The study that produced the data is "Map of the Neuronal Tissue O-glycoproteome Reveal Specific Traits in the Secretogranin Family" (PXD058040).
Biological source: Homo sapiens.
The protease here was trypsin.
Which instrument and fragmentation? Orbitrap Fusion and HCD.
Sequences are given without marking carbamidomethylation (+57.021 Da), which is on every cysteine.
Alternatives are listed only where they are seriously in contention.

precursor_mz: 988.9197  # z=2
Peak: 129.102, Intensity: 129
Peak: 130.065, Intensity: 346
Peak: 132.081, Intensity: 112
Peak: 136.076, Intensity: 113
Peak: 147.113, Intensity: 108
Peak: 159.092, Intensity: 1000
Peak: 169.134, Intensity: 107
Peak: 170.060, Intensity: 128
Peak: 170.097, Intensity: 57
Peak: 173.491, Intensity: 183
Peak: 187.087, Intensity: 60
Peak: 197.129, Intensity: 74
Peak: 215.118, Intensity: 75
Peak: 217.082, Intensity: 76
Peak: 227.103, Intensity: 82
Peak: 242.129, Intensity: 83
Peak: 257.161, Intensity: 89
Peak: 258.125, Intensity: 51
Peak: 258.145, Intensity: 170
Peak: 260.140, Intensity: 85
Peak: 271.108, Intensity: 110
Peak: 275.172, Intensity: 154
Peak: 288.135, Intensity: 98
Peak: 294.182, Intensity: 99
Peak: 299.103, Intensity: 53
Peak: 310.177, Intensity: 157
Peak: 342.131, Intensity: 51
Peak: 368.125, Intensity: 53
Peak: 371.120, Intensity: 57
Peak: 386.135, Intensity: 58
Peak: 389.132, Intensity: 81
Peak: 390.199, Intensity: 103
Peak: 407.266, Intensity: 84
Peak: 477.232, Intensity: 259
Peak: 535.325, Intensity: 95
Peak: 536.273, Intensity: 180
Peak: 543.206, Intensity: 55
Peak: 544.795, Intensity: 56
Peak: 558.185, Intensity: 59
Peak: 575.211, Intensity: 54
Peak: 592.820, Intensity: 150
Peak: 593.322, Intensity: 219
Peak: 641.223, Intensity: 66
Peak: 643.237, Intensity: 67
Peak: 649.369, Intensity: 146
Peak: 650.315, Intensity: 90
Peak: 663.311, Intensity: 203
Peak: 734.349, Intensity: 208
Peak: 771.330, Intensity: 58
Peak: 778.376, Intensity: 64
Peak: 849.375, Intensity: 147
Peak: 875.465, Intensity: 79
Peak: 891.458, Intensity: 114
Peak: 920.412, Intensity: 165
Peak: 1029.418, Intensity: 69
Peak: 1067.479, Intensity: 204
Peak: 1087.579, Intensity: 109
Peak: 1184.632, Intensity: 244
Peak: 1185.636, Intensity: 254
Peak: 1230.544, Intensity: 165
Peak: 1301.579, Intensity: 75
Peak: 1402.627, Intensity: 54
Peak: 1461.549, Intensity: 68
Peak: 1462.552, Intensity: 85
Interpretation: WTDGDTAYFADAWSDQK (99%)
Mods: none
Elemental formula: C89H117N21O31
Calculated mass: 1975.8224 Da
Share of listed intensity explained: 47%
Bonds covered: 13 of 16
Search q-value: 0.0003
From protein: Dopamine beta-hydroxylase (DBH, P09172)
Location: 104-120
Specificity: one end was not made by the enzyme
Fragment assignments: imm. W = 159.092, y4 = 477.232, y6 = 734.349, y9 = 1067.479, y5 = 663.311, y2-17 = 258.145, y8 = 920.412, y10 = 1230.544, y2 = 275.172, y7 = 849.375, y1-18 = 129.102, imm. Y = 136.076, y1 = 147.113, y3 = 390.199, b2 = 288.135, y2-18 = 257.161, a2 = 260.140, internal TDGD = 389.132, internal TD = 217.082, y11 = 1301.579, y12 = 1402.627, b5 = 575.211, internal AW = 258.125